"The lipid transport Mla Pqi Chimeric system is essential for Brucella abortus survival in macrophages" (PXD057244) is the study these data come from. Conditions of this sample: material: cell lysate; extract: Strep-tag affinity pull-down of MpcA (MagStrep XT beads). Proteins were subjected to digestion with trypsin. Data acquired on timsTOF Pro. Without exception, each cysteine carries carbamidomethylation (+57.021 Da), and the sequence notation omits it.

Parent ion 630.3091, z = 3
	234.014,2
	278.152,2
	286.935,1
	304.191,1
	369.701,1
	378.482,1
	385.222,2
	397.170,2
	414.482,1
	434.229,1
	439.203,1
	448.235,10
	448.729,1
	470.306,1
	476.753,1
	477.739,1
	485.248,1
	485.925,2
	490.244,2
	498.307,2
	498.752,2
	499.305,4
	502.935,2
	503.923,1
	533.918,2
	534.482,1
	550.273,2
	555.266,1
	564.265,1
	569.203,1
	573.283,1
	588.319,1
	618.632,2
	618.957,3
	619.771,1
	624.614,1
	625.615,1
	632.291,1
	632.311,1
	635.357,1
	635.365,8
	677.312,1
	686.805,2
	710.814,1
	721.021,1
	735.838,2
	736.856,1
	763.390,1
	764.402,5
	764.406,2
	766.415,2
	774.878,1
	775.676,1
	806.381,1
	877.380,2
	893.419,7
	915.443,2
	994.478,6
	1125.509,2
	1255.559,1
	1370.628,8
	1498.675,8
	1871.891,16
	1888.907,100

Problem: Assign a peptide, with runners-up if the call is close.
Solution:
#1 RVEIHEMTMQDQIMK (0.99)

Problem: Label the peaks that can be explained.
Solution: 278.152 y2, 893.419 y7, 994.478 y8, 1125.509 y9, 385.222 b3, 498.307 b4, 635.365 b5, 764.406 b6, 448.235 b7(2+), 498.752 b8(2+), 564.265 b9(2+), 1370.628 b11, 1498.675 b12, 806.381 b13(2+), 490.244 b8-NH3(2+), 555.266 b9-H2O(2+), 677.312 b11-NH3(2+), 470.306 a4, 1888.907 p

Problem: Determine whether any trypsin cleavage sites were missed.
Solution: 1 missed: after R1.

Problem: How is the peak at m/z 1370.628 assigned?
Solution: The ion b11 accounts for m/z 1370.628: the first 11 residues (RVEIHEMTMQD), charge 1+.